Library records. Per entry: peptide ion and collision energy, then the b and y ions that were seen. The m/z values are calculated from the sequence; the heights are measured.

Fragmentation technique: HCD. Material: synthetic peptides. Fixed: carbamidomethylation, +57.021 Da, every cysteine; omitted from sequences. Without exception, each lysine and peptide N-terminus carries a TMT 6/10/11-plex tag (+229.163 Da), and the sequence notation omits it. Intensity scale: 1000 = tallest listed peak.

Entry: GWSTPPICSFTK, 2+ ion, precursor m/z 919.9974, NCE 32
287.1917  150 (b1) / 376.2757  240 (y1) / 473.2710  240 (b2) / 477.3234  150 (y2) / 541.2993  20 (y7^2)
560.3030  320 (b3) / 589.8257  470 (y8^2) / 624.3918  90 (y3) / 640.3495  20 (y9^2) / 661.3507  770 (b4)
711.4238  130 (y4) / 871.4545  190 (y5) / 968.5403  80 (b7) / 984.5386  30 (y6) / 1081.5913  190 (y7)
1128.5709  40 (b8) / 1178.6440  1000 (y8) / 1215.6029  30 (b9) / 1279.6918  110 (y9) / 1362.6714  40 (b10)
1366.7238  130 (y10) / 1463.7190  30 (b11) / 1552.8031  30 (y11)

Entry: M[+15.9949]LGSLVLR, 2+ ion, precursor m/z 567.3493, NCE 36
175.1190  1000 (y1) / 288.2030  83 (y2) / 377.2056  104 (b1) / 387.2714  52 (y3) / 490.2897  42 (b2)
587.3875  62 (y5) / 634.3431  146 (b4) / 644.4090  385 (y6) / 747.4272  292 (b5) / 757.4930  427 (y7)
846.4957  229 (b6) / 959.5797  62 (b7)

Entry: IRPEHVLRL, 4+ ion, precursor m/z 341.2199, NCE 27
132.1019  10 (y1) / 250.1813  60 (b2^2) / 250.6814  90 (y4^2) / 288.1747  190 (b5^3) / 288.2030  370 (y2)
288.5081  130 (y7^3) / 298.7077  30 (b3^2) / 319.2108  40 (y5^2) / 343.2543  40 (b1) / 363.2290  950 (b4^2)
401.2871  1000 (y3) / 431.7585  980 (b5^2) / 432.2585  520 (y7^2) / 481.2927  50 (b6^2) / 500.3555  340 (y4)
537.8347  10 (b7^2) / 637.4144  10 (y5) / 725.4507  30 (b4)

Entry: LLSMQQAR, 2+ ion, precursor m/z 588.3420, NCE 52
175.1190  1000 (y1) / 246.1561  130 (y2) / 343.2543  950 (b1) / 374.2146  60 (y3) / 456.3383  700 (b2)
502.2732  40 (y4) / 543.3704  950 (b3) / 633.3137  30 (y5) / 674.4108  120 (b4) / 720.3458  60 (y6)
802.4694  20 (b5) / 833.4298  30 (y7)

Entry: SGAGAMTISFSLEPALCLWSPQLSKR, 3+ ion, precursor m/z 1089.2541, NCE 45
175.1190  320 (y1) / 317.2022  130 (b1) / 374.2237  140 (b2) / 445.2608  210 (b3) / 479.3058  50 (y6^2)
502.2823  420 (b4) / 532.3768  40 (y2) / 573.3194  1000 (b5) / 619.4089  60 (y3) / 704.3599  790 (b6)
732.4929  40 (y4) / 805.4075  680 (b7) / 918.4916  240 (b8) / 957.6043  150 (y6) / 1005.5236  210 (b9)
1044.6364  140 (y7) / 1152.5920  70 (b10) / 1230.7156  80 (y8)

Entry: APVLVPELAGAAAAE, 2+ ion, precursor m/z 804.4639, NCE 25
148.0604  40 (y1) / 219.0975  67 (y2) / 290.1347  40 (y3) / 301.2073  27 (b1) / 361.1718  67 (y4)
489.2303  40 (y6) / 497.3285  40 (b3) / 560.2675  27 (y7) / 610.4125  80 (b4) / 709.4810  1000 (b5)
899.4469  80 (y10) / 935.5764  67 (b7) / 1048.6604  53 (b8) / 1119.6975  67 (b9) / 1176.7190  27 (b10)
1247.7561  40 (b11) / 1318.7932  27 (b12)